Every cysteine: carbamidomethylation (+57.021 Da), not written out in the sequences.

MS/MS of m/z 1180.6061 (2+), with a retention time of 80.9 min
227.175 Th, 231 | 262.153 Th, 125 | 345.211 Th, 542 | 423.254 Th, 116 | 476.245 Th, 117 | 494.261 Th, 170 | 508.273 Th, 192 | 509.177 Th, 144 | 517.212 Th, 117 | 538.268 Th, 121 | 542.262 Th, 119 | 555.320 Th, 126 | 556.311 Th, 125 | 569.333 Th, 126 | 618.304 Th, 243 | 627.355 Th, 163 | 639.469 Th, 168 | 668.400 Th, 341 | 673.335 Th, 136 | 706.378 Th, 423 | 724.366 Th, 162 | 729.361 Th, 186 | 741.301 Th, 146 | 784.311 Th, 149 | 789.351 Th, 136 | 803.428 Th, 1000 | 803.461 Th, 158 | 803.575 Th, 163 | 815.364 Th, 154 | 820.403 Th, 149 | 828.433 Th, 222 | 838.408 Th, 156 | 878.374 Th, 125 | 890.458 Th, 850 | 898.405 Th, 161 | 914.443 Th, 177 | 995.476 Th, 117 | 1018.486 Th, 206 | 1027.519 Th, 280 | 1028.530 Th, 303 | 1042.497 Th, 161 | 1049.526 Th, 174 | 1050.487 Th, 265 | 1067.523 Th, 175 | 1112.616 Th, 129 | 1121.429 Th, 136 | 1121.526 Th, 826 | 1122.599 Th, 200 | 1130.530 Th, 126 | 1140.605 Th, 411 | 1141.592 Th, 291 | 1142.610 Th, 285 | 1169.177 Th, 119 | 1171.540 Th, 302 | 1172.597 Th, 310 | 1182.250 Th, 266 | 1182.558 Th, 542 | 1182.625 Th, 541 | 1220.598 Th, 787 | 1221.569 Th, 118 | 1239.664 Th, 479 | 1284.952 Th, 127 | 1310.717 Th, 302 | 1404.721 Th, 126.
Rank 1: LLVNDLCQAIVACSPPTYTPK (prob. 0.99)
Formula: C104H170N26O32S2; Monoisotopic mass: 2359.1916 Da; Precursor mass error: +2.6 ppm; Share of listed intensity explained: 53%; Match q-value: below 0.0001; Neutral mass: 2359.198 Da
Assignments:
227.175 Th, 231 [b_2] | 262.153 Th, 125 [unknown] | 345.211 Th, 542 [y_3] | 423.254 Th, 116 [b_4-17] | 476.245 Th, 117 [unknown] | 494.261 Th, 170 [unknown] | 508.273 Th, 192 [y_4] | 509.177 Th, 144 [unknown] | 517.212 Th, 117 [unknown] | 538.268 Th, 121 [unknown] | 542.262 Th, 119 [unknown] | 555.320 Th, 126 [b_5] | 556.311 Th, 125 [unknown] | 569.333 Th, 126 [unknown] | 618.304 Th, 243 [unknown] | 627.355 Th, 163 [unknown] | 639.469 Th, 168 [unknown] | 668.400 Th, 341 [b_6] | 673.335 Th, 136 [unknown] | 706.378 Th, 423 [y_6] | 724.366 Th, 162 [unknown] | 729.361 Th, 186 [unknown] | 741.301 Th, 146 [unknown] | 784.311 Th, 149 [unknown] | 789.351 Th, 136 [unknown] | 803.428 Th, 1000 [y_7] | 803.461 Th, 158 [unknown] | 803.575 Th, 163 [unknown] | 815.364 Th, 154 [unknown] | 820.403 Th, 149 [unknown] | 828.433 Th, 222 [b_7] | 838.408 Th, 156 [y_15-17^2] | 878.374 Th, 125 [unknown] | 890.458 Th, 850 [y_8] | 898.405 Th, 161 [unknown] | 914.443 Th, 177 [unknown] | 995.476 Th, 117 [unknown] | 1018.486 Th, 206 [unknown] | 1027.519 Th, 280 [b_9] | 1028.530 Th, 303 [b_9+i] | 1042.497 Th, 161 [unknown] | 1049.526 Th, 174 [unknown] | 1050.487 Th, 265 [y_9] | 1067.523 Th, 175 [y_19^2] | 1112.616 Th, 129 [a_10] | 1121.429 Th, 136 [unknown] | 1121.526 Th, 826 [y_10] | 1122.599 Th, 200 [b_10-18] | 1130.530 Th, 126 [unknown] | 1140.605 Th, 411 [b_10] | 1141.592 Th, 291 [unknown] | 1142.610 Th, 285 [unknown] | 1169.177 Th, 119 [unknown] | 1171.540 Th, 302 [unknown] | 1172.597 Th, 310 [unknown] | 1182.250 Th, 266 [unknown] | 1182.558 Th, 542 [unknown] | 1182.625 Th, 541 [unknown] | 1220.598 Th, 787 [y_11] | 1221.569 Th, 118 [unknown] | 1239.664 Th, 479 [b_11] | 1284.952 Th, 127 [unknown] | 1310.717 Th, 302 [b_12] | 1404.721 Th, 126 [y_13].

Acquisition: The sample analysed here came from Adineta vaga. The sample: material: whole animal soluble protein extract. Proteolytic enzyme: trypsin. Acquisition instrument: timsTOF Pro.